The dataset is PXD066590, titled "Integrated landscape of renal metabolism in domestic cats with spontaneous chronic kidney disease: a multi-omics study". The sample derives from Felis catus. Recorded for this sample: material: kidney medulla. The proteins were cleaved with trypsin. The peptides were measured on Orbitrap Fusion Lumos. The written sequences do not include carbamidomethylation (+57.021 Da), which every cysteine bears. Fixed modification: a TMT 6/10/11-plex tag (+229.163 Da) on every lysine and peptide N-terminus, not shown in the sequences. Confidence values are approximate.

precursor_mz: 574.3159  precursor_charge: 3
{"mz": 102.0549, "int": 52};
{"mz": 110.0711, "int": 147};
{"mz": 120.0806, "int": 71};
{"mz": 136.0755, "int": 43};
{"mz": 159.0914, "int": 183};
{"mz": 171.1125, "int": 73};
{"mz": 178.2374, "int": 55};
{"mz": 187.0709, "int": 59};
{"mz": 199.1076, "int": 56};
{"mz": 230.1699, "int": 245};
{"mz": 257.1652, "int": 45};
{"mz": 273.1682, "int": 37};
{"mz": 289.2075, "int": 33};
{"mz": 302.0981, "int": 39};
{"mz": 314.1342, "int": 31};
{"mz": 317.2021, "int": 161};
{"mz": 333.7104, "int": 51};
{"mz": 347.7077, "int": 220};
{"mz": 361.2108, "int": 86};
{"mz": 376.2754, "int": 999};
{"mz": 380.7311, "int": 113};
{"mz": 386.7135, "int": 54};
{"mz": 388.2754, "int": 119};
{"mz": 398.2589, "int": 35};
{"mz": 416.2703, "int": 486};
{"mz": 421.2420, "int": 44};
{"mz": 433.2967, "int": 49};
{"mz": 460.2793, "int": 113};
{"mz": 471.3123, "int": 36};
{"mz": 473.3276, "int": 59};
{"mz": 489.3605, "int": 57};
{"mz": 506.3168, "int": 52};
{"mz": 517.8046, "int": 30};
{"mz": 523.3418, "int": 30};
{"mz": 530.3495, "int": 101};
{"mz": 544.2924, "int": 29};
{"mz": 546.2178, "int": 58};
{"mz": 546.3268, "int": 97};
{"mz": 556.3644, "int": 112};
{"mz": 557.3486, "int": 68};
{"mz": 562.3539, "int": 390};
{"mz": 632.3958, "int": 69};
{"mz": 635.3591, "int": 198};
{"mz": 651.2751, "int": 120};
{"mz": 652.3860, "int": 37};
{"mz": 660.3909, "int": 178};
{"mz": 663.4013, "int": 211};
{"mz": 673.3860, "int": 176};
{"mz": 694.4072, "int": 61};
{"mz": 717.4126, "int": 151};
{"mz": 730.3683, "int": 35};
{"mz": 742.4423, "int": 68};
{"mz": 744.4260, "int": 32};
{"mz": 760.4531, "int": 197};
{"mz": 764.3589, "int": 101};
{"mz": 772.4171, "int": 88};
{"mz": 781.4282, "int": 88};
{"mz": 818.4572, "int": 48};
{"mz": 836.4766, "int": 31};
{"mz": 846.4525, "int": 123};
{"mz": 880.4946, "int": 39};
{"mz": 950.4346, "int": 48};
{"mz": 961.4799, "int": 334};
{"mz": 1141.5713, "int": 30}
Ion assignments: [(376.2754, "y1 +K"), (562.3539, "y2 +W"), (663.4013, "y3 +T"), (760.4531, "y4 +P"), (380.7311, "y4++"), (317.2021, "b1 +S"), (416.2703, "b2 +V"), (660.3909, "b4 +PF"), (717.4126, "b5 +G"), (846.4525, "b6 +E"), (961.4799, "b7 +D"), (273.1682, "y2-NH3++"), (742.4423, "y4-H2O"), (398.2589, "b2-H2O"), (1141.5713, "b9-H2O"), (289.2075, "a1"), (388.2754, "a2"), (632.3958, "a4"), (818.4572, "a6"), (171.1125, "internal PT-CO"), (187.0709, "internal GE"), (199.1076, "internal PT"), (302.0981, "internal GED"), (314.1342, "internal DPT"), (546.2178, "internal PFGED"), (102.0549, "immonium E"), (120.0806, "immonium F"), (159.0914, "immonium W"), (230.1699, "tag ion")]
Best match: SVPFGEDPTWK
Reliability: 0.99
Calculated monoisotopic mass: 1719.9238 Da; Matched intensity: 64%; Cleavages seen: 9 of 10; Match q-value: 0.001; Organism: Felis catus; Neutral mass: 1719.926 Da; Specificity: one end was not made by the enzyme; Order not fixed by the main ion series: P3-F4